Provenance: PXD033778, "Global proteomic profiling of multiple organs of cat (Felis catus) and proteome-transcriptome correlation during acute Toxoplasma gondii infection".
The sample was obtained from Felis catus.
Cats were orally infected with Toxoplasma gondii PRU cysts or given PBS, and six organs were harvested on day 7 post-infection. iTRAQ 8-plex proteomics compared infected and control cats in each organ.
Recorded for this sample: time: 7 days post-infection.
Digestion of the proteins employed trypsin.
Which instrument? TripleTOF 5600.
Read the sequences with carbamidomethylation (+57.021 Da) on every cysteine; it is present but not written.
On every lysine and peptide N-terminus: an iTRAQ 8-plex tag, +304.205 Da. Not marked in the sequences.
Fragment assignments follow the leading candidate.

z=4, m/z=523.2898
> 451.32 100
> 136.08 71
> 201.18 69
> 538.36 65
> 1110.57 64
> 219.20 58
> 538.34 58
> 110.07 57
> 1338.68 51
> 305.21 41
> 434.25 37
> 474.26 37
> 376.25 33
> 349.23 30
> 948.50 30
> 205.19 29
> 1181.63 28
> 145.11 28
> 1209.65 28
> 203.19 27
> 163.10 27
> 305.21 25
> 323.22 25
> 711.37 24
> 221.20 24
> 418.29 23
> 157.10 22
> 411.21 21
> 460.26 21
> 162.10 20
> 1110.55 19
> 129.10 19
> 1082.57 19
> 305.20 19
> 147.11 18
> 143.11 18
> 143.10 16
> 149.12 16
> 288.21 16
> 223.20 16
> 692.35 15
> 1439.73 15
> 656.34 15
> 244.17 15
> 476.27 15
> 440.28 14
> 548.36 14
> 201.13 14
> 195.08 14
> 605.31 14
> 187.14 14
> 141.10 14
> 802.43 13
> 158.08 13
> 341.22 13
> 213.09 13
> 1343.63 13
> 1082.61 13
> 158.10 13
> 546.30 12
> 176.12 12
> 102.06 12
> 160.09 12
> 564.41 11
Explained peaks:
451.32,y1+ +K
538.36,y2+ +S
434.25,b1+ +E
474.26,b5++
1110.57,b6+ +Y
1209.65,b7+ +V
1338.68,b8+ +E
1439.73,b9+ +T
711.37,b9-H2O++
1082.57,a6+
102.06,imm E
136.08,imm Y
305.21,tag ion
Rank 1: EIRDEYVETLSK [0.99]
Error: -10.3 ppm
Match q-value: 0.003
Source protein: Vacuolar protein sorting-associated protein 52 homolog (VPS52, M3W1E1)
Residues whose order the peaks leave open: I2-E5